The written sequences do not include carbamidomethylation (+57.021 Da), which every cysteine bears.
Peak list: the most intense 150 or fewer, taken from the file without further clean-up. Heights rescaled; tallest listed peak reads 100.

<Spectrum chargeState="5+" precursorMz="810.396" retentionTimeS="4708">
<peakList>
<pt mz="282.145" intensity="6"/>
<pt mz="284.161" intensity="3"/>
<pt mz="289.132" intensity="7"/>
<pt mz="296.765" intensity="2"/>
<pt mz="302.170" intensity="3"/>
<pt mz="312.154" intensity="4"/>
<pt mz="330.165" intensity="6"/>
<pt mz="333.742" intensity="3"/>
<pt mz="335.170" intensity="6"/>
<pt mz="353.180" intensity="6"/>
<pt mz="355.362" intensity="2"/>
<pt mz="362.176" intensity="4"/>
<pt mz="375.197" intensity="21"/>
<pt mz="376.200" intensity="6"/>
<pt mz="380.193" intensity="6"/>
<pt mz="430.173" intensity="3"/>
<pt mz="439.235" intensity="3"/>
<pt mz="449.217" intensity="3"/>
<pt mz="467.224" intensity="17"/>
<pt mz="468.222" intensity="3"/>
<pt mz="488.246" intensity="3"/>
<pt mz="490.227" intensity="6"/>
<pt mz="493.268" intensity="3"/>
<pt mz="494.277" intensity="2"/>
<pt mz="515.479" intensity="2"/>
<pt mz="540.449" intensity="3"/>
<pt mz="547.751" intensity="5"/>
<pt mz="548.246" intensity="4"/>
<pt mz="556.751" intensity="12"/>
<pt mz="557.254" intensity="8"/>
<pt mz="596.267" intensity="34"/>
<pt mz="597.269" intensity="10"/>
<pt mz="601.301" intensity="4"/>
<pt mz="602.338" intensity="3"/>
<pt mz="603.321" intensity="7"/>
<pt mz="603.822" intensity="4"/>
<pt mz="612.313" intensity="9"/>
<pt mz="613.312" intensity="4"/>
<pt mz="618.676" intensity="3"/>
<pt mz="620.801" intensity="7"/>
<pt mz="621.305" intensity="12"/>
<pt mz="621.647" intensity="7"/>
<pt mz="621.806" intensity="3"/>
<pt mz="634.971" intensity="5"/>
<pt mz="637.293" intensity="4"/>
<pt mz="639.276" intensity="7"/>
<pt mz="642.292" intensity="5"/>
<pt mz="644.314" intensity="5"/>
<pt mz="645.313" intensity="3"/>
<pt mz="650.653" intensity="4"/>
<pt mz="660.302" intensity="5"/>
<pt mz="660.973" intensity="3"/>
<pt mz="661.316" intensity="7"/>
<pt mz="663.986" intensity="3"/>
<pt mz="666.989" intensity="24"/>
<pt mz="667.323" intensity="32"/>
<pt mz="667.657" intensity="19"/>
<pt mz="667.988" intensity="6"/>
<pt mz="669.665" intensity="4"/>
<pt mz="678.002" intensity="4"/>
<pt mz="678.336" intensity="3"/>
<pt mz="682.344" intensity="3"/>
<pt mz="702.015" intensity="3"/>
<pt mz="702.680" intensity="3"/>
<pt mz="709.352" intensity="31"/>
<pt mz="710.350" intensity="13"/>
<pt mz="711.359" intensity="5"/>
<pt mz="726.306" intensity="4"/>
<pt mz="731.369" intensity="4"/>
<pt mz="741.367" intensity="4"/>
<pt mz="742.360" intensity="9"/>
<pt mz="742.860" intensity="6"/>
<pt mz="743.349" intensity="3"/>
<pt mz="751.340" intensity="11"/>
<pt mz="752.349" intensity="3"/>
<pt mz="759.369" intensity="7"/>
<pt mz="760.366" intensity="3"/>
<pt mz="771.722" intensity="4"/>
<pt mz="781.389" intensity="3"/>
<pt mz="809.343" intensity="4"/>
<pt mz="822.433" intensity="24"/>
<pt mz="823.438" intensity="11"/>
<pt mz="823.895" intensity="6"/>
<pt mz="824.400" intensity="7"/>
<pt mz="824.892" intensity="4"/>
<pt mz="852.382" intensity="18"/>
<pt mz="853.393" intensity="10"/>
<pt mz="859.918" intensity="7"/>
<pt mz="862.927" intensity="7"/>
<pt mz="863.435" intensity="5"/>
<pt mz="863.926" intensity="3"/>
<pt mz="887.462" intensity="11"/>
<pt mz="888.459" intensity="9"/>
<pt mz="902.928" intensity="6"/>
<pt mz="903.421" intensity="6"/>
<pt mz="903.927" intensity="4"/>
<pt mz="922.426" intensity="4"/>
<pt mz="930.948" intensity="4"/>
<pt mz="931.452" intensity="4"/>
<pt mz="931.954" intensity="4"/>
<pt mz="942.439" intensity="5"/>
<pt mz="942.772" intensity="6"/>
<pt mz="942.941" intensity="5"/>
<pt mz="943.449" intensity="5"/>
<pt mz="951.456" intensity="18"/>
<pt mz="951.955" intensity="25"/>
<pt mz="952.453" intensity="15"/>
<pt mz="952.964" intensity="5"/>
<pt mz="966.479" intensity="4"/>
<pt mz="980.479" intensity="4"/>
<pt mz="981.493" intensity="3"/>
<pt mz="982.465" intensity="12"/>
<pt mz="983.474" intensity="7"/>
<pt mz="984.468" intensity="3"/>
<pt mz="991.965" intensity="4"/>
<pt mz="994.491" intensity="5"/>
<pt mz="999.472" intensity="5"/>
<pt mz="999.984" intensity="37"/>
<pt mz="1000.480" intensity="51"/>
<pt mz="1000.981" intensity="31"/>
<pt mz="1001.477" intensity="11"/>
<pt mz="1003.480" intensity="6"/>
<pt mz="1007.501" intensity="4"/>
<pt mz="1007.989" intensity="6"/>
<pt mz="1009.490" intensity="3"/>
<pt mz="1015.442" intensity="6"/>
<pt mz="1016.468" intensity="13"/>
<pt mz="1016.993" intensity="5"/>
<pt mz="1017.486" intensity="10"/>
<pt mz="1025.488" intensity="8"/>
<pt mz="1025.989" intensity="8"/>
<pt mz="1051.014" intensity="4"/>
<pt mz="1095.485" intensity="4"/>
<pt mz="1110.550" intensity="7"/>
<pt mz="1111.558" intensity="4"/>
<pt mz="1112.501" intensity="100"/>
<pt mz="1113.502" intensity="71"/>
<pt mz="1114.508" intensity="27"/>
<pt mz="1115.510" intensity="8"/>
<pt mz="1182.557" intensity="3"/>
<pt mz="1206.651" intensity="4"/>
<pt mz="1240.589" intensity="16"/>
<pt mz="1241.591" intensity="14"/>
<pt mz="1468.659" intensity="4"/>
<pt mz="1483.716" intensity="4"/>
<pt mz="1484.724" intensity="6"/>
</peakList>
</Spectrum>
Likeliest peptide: [+42.0106]-STVHEILCKLSLEGDHSTPPSAYGSVKPYTNFDAER [99%]
Modifications: acetylation on the N-terminus
Elemental formula: C177H271N47O60S
Calculated mass: 4046.9320 Da
Intensity explained: 75%
Bonds covered: 23 of 35
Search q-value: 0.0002
Protein's organism: Mus musculus
Measured neutral mass: 4046.944 Da
Peaks accounted for: [(1112.50, "y9+"), (1113.50, "y9+ isotope"), (1000.48, "y18++ isotope"), (999.98, "y18++"), (596.27, "b5+"), (667.32, "y18+++ isotope"), (709.35, "b6+"), (1000.98, "y18++ 2nd isotope"), (1114.51, "y9+ 2nd isotope"), (951.96, "y17++ isotope"), (666.99, "y18+++"), (822.43, "b7+"), (375.20, "y3+"), (667.66, "y18+++ 2nd isotope"), (951.46, "y17++"), (852.38, "y7+"), (467.22, "b4+"), (1240.59, "y10+"), (952.45, "y17++ 2nd isotope"), (1241.59, "y10+ isotope"), (710.35, "b6+ isotope"), (982.47, "b8+"), (556.75, "y9++"), (621.31, "b16+++"), (751.34, "y6+"), (1001.48, "y18++ 3rd isotope"), (823.44, "b7+ isotope"), (597.27, "b5+ isotope"), (1017.49, "b18-NH3++ isotope"), (853.39, "y7+ isotope"), (742.36, "y13++"), (557.25, "y9++ isotope"), (1025.49, "b18++"), (1115.51, "y9+ 3rd isotope"), (1025.99, "b18++ isotope"), (983.47, "b8+ isotope"), (862.93, "b15++"), (620.80, "y10++"), (603.32, "b10-H2O++"), (824.40, "y14++ isotope"), (1110.55, "b9+"), (289.13, "internal-CK"), (823.90, "y14++"), (667.99, "y18+++ 3rd isotope"), (742.86, "y13++ isotope"), (903.42, "y16++ isotope"), (282.15, "internal-PPS"), (1015.44, "y8+"), (380.19, "internal-HEI"), (942.77, "y26+++ isotope"), (1484.72, "y13+ isotope"), (330.17, "b3+"), (376.20, "y3+ isotope"), (902.93, "y16++"), (490.23, "y4+"), (353.18, "internal-PPSA"), (942.44, "y26+++"), (863.44, "b15++ isotope"), (711.36, "b6+ 2nd isotope"), (547.75, "y9-H2O++"), (1016.99, "b18-NH3++"), (1095.49, "y9-NH3+"), (903.93, "y16++ 2nd isotope"), (548.25, "y9-NH3++"), (637.29, "y5+"), (603.82, "b10-H2O++ isotope"), (1483.72, "y13+"), (1111.56, "b9+ isotope"), (312.15, "b3-H2O+"), (752.35, "y6+ isotope"), (302.17, "a3+"), (449.22, "b4-H2O+")]

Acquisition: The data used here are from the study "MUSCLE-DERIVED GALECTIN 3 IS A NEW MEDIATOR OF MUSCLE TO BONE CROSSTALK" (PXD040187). The sample comes from Mus musculus. The peptides result from digestion with trypsin. Spectra were acquired on Q Exactive.